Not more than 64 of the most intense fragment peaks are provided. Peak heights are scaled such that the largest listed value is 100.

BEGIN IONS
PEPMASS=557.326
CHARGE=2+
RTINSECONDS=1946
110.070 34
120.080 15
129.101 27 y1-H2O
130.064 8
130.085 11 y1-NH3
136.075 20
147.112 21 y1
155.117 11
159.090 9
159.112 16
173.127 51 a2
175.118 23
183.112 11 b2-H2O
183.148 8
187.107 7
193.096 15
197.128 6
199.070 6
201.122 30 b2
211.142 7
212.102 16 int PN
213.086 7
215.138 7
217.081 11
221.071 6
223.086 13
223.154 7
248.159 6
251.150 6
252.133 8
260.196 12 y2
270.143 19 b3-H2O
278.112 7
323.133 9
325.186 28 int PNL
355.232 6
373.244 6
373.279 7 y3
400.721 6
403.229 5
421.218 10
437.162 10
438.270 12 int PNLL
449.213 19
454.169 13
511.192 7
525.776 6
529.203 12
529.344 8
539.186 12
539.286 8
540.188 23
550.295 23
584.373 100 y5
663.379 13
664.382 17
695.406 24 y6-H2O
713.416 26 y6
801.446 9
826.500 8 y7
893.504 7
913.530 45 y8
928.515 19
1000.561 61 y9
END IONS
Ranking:
1. ISSIEPNLLK (99%)
Formula: C50H88N12O16
Theoretical neutral mass: 1112.6441 Da
Share of listed intensity explained: 50%
Bond coverage: 8 of 9
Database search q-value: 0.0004
Observed mass: 1112.637 Da
Order not fixed by the main ion series: P6-N7

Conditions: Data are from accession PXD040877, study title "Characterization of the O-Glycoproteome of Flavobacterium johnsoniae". The sample analysed here came from Flavobacterium johnsoniae UW101. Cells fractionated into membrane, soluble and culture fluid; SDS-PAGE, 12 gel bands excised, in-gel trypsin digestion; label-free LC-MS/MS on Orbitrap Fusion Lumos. Sample conditions: strain: UW101; material: soluble fraction; extract: SDS-PAGE gel bands, trypsin digest. The proteins were cleaved with trypsin. The instrument used was Orbitrap Fusion Lumos.